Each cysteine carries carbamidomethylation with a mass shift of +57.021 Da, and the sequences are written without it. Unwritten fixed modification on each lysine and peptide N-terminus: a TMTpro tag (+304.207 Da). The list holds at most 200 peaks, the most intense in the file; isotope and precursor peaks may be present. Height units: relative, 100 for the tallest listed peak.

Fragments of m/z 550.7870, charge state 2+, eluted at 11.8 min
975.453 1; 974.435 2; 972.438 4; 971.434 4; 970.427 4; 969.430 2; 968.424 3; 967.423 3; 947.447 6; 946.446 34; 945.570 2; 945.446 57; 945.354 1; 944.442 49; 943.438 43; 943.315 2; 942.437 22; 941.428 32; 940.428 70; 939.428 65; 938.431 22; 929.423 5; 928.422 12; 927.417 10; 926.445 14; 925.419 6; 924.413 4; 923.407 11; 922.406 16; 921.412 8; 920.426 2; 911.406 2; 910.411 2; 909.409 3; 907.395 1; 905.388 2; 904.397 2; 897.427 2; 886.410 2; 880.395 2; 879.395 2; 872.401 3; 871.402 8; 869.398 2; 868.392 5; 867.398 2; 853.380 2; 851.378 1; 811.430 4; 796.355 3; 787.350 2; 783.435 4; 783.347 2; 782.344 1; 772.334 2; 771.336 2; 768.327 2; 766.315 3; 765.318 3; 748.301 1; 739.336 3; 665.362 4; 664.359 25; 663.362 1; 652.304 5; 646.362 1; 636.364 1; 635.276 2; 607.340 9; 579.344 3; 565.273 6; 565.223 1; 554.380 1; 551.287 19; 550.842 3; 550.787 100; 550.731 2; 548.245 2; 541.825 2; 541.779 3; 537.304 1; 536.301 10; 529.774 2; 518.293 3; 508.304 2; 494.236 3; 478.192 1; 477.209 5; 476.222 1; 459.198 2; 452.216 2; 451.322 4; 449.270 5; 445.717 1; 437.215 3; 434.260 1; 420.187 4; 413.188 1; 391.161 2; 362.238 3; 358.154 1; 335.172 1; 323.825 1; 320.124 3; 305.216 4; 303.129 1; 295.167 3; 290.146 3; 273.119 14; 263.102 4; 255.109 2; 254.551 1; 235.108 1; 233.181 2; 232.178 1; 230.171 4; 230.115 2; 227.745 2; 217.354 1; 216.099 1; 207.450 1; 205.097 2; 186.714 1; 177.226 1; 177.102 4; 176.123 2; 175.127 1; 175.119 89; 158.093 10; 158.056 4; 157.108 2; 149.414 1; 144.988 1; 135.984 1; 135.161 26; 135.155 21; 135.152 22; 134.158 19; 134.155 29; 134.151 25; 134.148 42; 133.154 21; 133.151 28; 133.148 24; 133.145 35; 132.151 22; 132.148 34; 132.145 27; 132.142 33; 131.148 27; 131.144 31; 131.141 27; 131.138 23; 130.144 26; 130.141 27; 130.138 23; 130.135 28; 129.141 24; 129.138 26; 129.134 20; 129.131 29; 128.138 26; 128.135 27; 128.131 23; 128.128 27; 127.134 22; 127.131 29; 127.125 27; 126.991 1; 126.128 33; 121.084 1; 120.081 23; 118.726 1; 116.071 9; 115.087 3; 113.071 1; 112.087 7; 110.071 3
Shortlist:
1. GSSAGFDR - 0.99
Mods: only the fixed ones
Formula: C40[13C]7H74N12[15N]2O16
Calculated monoisotopic mass: 1099.5583 Da
Matched intensity: 67%
Cleavages seen: 7 of 7
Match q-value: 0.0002
Protein match: Proteasome subunit alpha type-6 (PSMA6, P60900)
Position in protein: 4-11
Protein's organism: Homo sapiens
Measured neutral mass: 1099.559 Da
Residues the ladder does not order: none
Matched peaks:
175.119 y1
290.146 y2
437.215 y3
494.236 y4
565.273 y5
652.304 y6
739.336 y7
362.238 b1
449.270 b2
536.301 b3
607.340 b4
664.359 b5
811.430 b6
926.445 b7
157.108 y1-H2O
158.093 y1-NH3
273.119 y2-NH3
420.187 y3-NH3
476.222 y4-H2O
477.209 y4-NH3
548.245 y5-NH3
635.276 y6-NH3
518.293 b3-H2O
508.304 a3
579.344 a4
636.364 a5
783.435 a6
541.779 p-H2O 2+
550.787 p 2+
216.099 int(SAG)
303.129 int(SSAG)
320.124 int(GFD)
391.161 int(AGFD)
112.087 immonium R-NH3
120.081 immonium F
305.216 whole tag
126.128 reporter ion
127.125 reporter ion
127.131 reporter ion
127.134 reporter ion
128.128 reporter ion
128.131 reporter ion
128.135 reporter ion
128.138 reporter ion
129.131 reporter ion
129.134 reporter ion
129.138 reporter ion
129.141 reporter ion
130.135 reporter ion
130.138 reporter ion
130.141 reporter ion
130.144 reporter ion
131.138 reporter ion
131.141 reporter ion
131.144 reporter ion
131.148 reporter ion
132.142 reporter ion
132.145 reporter ion
132.148 reporter ion
132.151 reporter ion
133.145 reporter ion
133.148 reporter ion
133.151 reporter ion
133.154 reporter ion
134.148 reporter ion
134.151 reporter ion
134.155 reporter ion
134.158 reporter ion
135.152 reporter ion
135.155 reporter ion
135.161 reporter ion
121.084 immonium F iso1
176.123 y1 iso1
537.304 b3 iso1
551.287 p 2+ iso1
665.362 b5 iso1

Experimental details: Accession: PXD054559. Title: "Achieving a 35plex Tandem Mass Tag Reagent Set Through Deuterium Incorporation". Species: Homo sapiens. Cell lysis in 8 M urea/EPPS, reduction (TCEP), alkylation (iodoacetamide), chloroform-methanol precipitation, Lys-C/trypsin digestion, TMTpro/TMTproD labelling with bridge channel, pooling, Sep-Pak desalting; Orbitrap Exploris 480 / Eclipse LC-MS/MS. Sample details: material: cells. Digestion was done with trypsin. Fragmentation: HCD.